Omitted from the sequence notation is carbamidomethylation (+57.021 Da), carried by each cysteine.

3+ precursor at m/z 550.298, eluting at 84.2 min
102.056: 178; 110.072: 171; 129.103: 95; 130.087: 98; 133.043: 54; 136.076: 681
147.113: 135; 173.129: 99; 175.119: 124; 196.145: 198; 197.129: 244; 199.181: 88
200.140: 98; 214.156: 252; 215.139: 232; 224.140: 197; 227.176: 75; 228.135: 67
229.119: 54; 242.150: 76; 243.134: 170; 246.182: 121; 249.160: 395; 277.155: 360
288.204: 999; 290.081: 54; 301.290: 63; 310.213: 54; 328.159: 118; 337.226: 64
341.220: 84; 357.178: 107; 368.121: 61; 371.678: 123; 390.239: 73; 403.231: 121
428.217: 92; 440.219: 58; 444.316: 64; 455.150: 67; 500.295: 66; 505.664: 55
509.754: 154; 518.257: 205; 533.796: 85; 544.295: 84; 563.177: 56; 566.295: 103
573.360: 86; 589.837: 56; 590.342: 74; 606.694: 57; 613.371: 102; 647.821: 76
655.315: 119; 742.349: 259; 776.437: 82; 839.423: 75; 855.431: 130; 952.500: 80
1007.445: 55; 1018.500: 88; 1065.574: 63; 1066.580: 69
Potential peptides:
* QLIYLYLSHN[Deamidated]DIR 99%
Theoretical neutral mass: 1647.8621 Da
Intensity explained: 65%
Bonds covered: 11 of 12
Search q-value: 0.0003
Protein: Chondroadherin (CHAD, O15335)
Position in protein: 100-112
Order not fixed by the main ion series: Q1-L2
Ions assigned:
288.204	y2+
136.076	immonium Y
249.160	IY-CO internal
277.155	IY internal
742.349	y6+
214.156	a2+
518.257	y4+
224.140	b2-H2O+
110.072	immonium H
509.754	y8++
855.431	y7+
175.119	y1+
371.678	y6++
403.231	y3+
655.315	y5+
328.159	y5++
566.295	y9++
613.371	b5-H2O+
428.217	y7++
1018.500	y8+
199.181	LI-CO internal
544.295	precursor-H2O+++
776.437	b6-H2O+
647.821	y10++
242.150	b2+
227.176	LI internal
390.239	LIY internal
455.150	SHN[Deamidated]D internal
337.226	b3-H2O+
368.121	HN[Deamidated]D internal
440.219	YLY internal
229.119	DI internal

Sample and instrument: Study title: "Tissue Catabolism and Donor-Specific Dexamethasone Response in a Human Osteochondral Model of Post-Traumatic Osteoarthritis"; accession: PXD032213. The sample is from Homo sapiens. Digestion of the proteins employed trypsin. Measured on Q Exactive HF-X (HCD).